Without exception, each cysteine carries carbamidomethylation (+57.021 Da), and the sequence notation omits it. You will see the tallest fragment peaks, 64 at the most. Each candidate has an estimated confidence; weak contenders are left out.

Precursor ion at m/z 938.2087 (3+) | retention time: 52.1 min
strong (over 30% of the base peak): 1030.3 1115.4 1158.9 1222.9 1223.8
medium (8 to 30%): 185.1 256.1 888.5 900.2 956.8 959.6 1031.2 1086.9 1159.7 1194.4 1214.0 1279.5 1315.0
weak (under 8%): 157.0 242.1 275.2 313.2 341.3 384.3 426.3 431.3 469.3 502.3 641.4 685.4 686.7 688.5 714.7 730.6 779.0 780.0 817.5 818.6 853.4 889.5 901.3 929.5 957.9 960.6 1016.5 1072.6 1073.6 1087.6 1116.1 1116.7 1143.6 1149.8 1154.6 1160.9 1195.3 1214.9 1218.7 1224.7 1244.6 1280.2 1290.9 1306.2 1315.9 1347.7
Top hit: ALALGASGIFIGRPVVFALAAEGEAGVKK
Match confidence: firm
Modified residues: none
Formula: C130H214N34O35
Error: +1.1 ppm
Intensity explained: 69%
Backbone bonds with an ion: 20 of 28
Observed mass: 2811.604 Da
Matched peaks:
- 185.1: b2
- 256.1: b3
- 275.2: y2
- 341.3: a4
- 426.3: b5
- 431.3: y4
- 502.3: y5
- 641.4: b8
- 688.5: y7
- 817.5: y8
- 818.6: y8 13C
- 888.5: y9
- 889.5: y9 13C
- 900.2: y18²⁺
- 956.8: y19²⁺
- 959.6: y10
- 960.6: y10 13C
- 1030.3: y20²⁺
- 1072.6: y11
- 1073.6: y11 13C
- 1086.9: y21²⁺
- 1115.4: y22²⁺
- 1143.6: y12
- 1158.9: y23²⁺
- 1194.4: y24²⁺
- 1214.0: y25-H2O²⁺
- 1222.9: y25²⁺
- 1279.5: y26²⁺
- 1290.9: y13
- 1315.0: y27²⁺

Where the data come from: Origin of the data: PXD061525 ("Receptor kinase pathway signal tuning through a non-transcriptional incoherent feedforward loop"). The specimen is from Arabidopsis thaliana. The sample: treatment: CLE45 peptide; material: roots; dose: 20 nM; time: 3 h treatment; extract: anti-GFP immunoprecipitate, gel lane 15-250 kDa. The digestion used trypsin. Measured on Orbitrap Fusion. Fragments were measured at unit resolution, so match them within 0.5 m/z.